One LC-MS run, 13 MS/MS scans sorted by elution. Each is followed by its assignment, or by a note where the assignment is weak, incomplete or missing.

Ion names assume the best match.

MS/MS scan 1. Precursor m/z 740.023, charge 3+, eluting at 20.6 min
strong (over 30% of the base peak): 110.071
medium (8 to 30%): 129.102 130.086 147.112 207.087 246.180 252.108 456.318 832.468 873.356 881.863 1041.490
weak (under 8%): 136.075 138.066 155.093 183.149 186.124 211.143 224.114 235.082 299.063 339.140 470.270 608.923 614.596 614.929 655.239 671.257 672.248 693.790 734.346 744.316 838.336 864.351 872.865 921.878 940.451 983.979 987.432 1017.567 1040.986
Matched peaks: 147.112: y1 +K; 246.180: y2 +V; 456.318: y4 +PI; 832.468: y8; 940.451: y16++; 983.979: y17++ +S; 1040.986: y18++ +N; 252.108: b2 +HN; 339.140: b3 +S; 693.790: b11++; 744.316: b12++ +T; 881.863: b15++ +STS; 129.102: y1-H2O; 130.086: y1-NH3; 235.082: b2-NH3; 872.865: b15-H2O++; 873.356: b15-NH3++; 921.878: b16-NH3++; 224.114: a2; 734.346: prec-NH3+++; 183.149: internal PI-CO; 211.143: internal PI; 110.071: imm H; 136.075: imm Y
Top candidate: HNSYTC(cam)EATH(cam)KTSTSPIVK
Estimated probability: 0.20
Alternative assignments: HNSYTC(cam)EATHK(cam)TSTSPIVK - 0.15; another sequence or form - 0.65

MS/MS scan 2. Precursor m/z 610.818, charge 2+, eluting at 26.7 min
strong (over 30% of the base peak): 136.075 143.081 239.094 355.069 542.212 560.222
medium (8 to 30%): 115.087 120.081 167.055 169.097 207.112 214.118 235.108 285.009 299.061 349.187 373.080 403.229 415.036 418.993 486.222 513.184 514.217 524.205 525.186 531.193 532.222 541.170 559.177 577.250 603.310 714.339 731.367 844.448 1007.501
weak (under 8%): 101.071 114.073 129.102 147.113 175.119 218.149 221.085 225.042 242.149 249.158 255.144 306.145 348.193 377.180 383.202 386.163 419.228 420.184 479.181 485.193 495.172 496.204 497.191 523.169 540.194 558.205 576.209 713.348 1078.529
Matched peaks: 147.113: y1 +K; 218.149: y2 +A; 403.229: y4 +GQ; 603.310: y6 +AQ(deam); 731.367: y7 +Q; 844.448: y8 +L; 1007.501: y9 +Y; 143.081: b2 +AA; 214.118: b3 +A; 377.180: b4 +Y; 129.102: y1-H2O; 714.339: y7-NH3; 115.087: a2; 349.187: a4; 306.145: internal AAY; 348.193: internal AYL; 386.163: internal QAQ(deam)G; 419.228: internal AAYL; 101.071: imm Q; 136.075: imm Y
Top candidate: AAAYLQAQ(deam)GQAK
Estimated probability: 0.95

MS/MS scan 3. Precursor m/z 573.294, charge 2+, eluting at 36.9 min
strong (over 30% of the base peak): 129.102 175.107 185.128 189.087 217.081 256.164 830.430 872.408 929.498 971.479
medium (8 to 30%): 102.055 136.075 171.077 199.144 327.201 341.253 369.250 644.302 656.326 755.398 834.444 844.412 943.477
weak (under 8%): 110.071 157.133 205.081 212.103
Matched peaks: 175.107: y2 +VG; 830.430: y8; 929.498: y9 +V; 217.081: b2 +SE; 644.302: b6; 872.408: b8 +VE; 971.479: b9 +V; 256.164: y3-H2O; 755.398: y7-H2O; 189.087: a2; 844.412: a8; 943.477: a9; 199.144: internal VV; 102.055: imm E
Top candidate: SEVGDRVEVVG
Estimated probability: 0.99

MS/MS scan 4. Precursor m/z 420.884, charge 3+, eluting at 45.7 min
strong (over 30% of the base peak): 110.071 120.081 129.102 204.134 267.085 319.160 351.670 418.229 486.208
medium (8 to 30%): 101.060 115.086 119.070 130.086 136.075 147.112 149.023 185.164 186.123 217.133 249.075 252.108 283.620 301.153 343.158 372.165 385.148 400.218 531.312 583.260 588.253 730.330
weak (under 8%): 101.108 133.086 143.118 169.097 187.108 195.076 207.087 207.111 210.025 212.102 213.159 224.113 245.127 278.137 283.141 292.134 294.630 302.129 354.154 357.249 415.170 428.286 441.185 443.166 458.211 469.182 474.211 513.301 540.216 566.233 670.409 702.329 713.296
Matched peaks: 147.112: y1 +K; 204.134: y2 +G; 319.160: y3 +N(deam); 418.229: y4 +V; 531.312: y5 +I; 372.165: b3 +AYH; 486.208: b4 +N; 583.260: b5 +P; 292.134: b5++; 730.330: b6 +F; 129.102: y1-H2O; 130.086: y1-NH3; 186.123: y2-H2O; 187.108: y2-NH3; 400.218: y4-H2O; 354.154: b3-H2O; 469.182: b4-NH3; 566.233: b5-NH3; 283.620: b5-NH3++; 713.296: b6-NH3; 207.111: a2; 458.211: a4; 702.329: a6; 185.164: internal IV-CO; 212.102: internal NP; 213.159: internal IV; 217.133: internal PF-CO; 224.113: internal HN-CO; 245.127: internal PF; 252.108: internal HN; 415.170: internal YHN; 101.108: imm K; 110.071: imm H; 120.081: imm F; 136.075: imm Y
Top candidate: AYHNPFIVN(deam)GK
Estimated probability: 0.99

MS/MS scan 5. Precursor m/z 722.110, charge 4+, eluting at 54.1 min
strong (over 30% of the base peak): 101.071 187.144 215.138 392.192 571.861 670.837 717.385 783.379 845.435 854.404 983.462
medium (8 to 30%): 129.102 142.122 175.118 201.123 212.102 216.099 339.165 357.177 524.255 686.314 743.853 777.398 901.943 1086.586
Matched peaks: 175.118: y1 +R; 686.314: y5; 783.379: y6 +P; 392.192: y6++; 854.404: y7 +A; 983.462: y8 +E; 215.138: b2 +IT; 777.398: b15++; 187.144: a2; 201.123: internal TV; 212.102: internal PN
Top candidate: ITPAGLKESHPHDVAM(ox)TVEAPNYYAR via the M+2 peak
Estimated probability: 0.90

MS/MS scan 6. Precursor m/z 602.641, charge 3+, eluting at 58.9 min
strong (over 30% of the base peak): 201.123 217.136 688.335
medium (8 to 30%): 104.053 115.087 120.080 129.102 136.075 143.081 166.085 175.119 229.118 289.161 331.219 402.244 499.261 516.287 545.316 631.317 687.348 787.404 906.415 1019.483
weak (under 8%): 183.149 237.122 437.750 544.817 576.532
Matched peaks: 175.119: y1 +R; 289.161: y3 +GG; 402.244: y4 +L; 516.287: y5 +N; 631.317: y6 +N(deam); 688.335: y7 +G; 787.404: y8 +V; 143.081: b2 +AA; 906.415: b8; 499.261: y5-NH3; 115.087: a2; 201.123: internal DL-CO; 229.118: internal DL; 136.075: imm Y
Top candidate: AALEKDYDLVGN(deam)NLGGR
Estimated probability: 0.98

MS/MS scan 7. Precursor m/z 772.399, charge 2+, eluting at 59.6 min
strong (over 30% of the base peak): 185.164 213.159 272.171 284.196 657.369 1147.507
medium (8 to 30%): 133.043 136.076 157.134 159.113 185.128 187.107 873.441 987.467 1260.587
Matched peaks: 272.171: y2 +PR; 657.369: y6; 873.441: y8 +TN(deam); 987.467: y9 +N; 1147.507: y10 +C(cam); 1260.587: y11 +I; 213.159: b2 +VL; 284.196: b3 +A; 185.164: a2; 157.134: internal LA-CO; 185.128: internal LA; 133.043: imm C(cam)
Top candidate: VLAIC(cam)NTN(deam)GSQIPR
Estimated probability: 0.95

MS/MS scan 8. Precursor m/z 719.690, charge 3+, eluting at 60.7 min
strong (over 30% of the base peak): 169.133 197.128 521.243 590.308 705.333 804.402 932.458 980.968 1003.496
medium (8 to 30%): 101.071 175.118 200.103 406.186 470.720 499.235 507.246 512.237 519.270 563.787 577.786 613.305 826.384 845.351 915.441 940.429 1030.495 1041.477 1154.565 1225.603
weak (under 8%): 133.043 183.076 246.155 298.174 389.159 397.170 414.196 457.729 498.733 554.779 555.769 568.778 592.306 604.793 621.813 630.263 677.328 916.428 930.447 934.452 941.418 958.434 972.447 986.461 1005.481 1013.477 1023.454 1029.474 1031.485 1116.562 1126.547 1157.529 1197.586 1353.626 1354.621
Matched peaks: 175.118: y1 +R; 246.155: y2 +A; 406.186: y3 +C(cam); 519.270: y4 +L; 590.308: y5 +A; 705.333: y6 +D; 804.402: y7 +V; 932.458: y8 +Q; 1003.496: y9 +A; 930.447: y16++; 980.968: y17++ +T; 1030.495: y18++ +V; 197.128: b2 +PV; 298.174: b3 +T; 826.384: b7; 940.429: b8 +N; 470.720: b8++; 1041.477: b9 +T; 521.243: b9++; 1154.565: b10 +L; 577.786: b10++; 1225.603: b11 +A; 613.305: b11++; 677.328: b12++ +Q; 389.159: y3-NH3; 915.441: y8-NH3; 457.729: y8-H2O++; 986.461: y9-NH3; 972.447: y17-NH3++; 1023.454: b9-H2O; 512.237: b9-H2O++; 568.778: b10-H2O++; 604.793: b11-NH3++; 169.133: a2; 1013.477: a9; 200.103: internal AQ; 414.196: internal AQVD; 101.071: imm Q; 133.043: imm C(cam)
Top candidate: PVTC(cam)RPDNTLAQVDALC(cam)AR
Estimated probability: 0.99

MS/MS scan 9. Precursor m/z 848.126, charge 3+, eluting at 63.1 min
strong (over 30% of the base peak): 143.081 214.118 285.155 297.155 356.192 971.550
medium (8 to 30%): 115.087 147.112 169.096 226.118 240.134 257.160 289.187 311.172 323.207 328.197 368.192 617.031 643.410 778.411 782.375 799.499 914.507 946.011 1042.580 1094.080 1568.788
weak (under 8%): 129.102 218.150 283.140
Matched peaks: 147.112: y1 +K; 218.150: y2 +A; 289.187: y3 +A; 643.410: y7; 799.499: y9 +GV; 971.550: y11 +GN(deam); 1042.580: y12 +A; 946.011: y21++; 1094.080: y24++ +PQA; 143.081: b2 +AA; 214.118: b3 +A; 285.155: b4 +A; 356.192: b5 +A; 129.102: y1-H2O; 115.087: a2; 257.160: a4; 328.197: a5; 169.096: internal AP; 226.118: internal PQ; 240.134: internal AAP; 297.155: internal APQ; 311.172: internal AAAP; 323.207: internal PPK; 368.192: internal AAPQ
Top candidate: AAAAAPQAPPKPADTAAAGN(deam)GVVAALAAK
Estimated probability: 0.90

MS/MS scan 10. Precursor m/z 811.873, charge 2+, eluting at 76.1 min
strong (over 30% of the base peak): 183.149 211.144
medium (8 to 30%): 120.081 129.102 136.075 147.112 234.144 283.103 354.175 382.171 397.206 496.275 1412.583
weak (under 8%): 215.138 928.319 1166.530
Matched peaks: 147.112: y1 +K; 234.144: y2 +S; 397.206: y3 +Y; 496.275: y4 +V; 1166.530: y10; 211.144: b2 +PI; 129.102: y1-H2O; 183.149: a2; 120.081: imm F; 136.075: imm Y
Top candidate: PIMDTDGSYFVYSK
Estimated probability: 0.90

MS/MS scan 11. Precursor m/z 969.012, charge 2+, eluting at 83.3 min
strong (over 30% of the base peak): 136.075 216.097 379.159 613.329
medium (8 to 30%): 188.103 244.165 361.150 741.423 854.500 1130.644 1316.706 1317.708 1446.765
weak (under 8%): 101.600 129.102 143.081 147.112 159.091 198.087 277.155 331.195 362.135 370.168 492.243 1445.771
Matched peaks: 147.112: y1 +K; 244.165: y2 +P; 331.195: y3 +S; 613.329: y6 +PGQ; 741.423: y7 +K; 129.102: y1-H2O; 188.103: internal QS-CO; 198.087: internal QS-H2O; 216.097: internal QS; 277.155: internal YL; 370.168: internal PGQS; 136.075: imm Y; 159.091: imm W
Top candidate: KNYLAWYQQKPGQSPK via the M+1 peak
Estimated probability: 0.85
Alternative assignments: another sequence or form - 0.15

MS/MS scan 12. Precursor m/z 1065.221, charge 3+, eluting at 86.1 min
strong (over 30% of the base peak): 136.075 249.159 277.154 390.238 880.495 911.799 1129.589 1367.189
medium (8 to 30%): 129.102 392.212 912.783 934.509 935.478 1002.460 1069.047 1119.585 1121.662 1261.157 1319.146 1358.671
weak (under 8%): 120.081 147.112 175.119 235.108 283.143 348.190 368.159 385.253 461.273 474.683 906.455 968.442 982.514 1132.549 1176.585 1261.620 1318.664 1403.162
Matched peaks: 175.119: y1 +R; 385.253: y3 +PL; 880.495: y8; 1121.662: y10 +IK; 1069.047: y21++; 1176.585: y23++ +SQ; 1318.664: y26++ +NGL; 1367.189: y27++ +P; 935.478: y28+++ +A; 277.154: b2 +YI; 390.238: b3 +I; 461.273: b4 +A; 1358.671: y27-NH3++; 249.159: a2; 136.075: imm Y
Top candidate: YIIAPNGLSQGDVVESGAN(deam)ADIKPGNNLPLR
Estimated probability: 0.50
Alternative assignments: YIIAPN(deam)GLSQGDVVESGANADIKPGNNLPLR - 0.20; another sequence or form - 0.30

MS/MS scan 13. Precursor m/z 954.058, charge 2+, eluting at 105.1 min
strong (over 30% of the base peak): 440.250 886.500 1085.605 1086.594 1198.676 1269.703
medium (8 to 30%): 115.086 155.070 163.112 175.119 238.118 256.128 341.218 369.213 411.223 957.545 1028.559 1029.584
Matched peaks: 175.119: y1 +R; 886.500: y10; 957.545: y11 +A; 1028.559: y12 +A; 1085.605: y13 +G; 1198.676: y14 +L; 1269.703: y15 +A; 238.118: internal PSA-H2O; 256.128: internal PSA; 369.213: internal PSAL; 440.250: internal PSALA
Top candidate: IGVPSALALGAAGGALAALASR
Estimated probability: 0.90

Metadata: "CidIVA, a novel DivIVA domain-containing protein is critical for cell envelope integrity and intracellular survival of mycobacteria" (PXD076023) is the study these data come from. The study examines the function of DivIVA-domain proteins of Mycobacterium smegmatis, here the interaction partners of Msm5083 in lipid biogenesis. Anti-FLAG immunoprecipitates from a strain expressing 3XFLAG-tagged Msm5083 and from a control strain carrying the empty 3XFLAG vector, both grown 12 h, were compared in four biological replicates each. Sample details: organism: Mycobacterium smegmatis; material: cell lysate immunoprecipitate; treatment: anti-FLAG pull-down; time: 12 h growth. enzyme=trypsin. Instrument = orbitrap; fragmentation = HCD.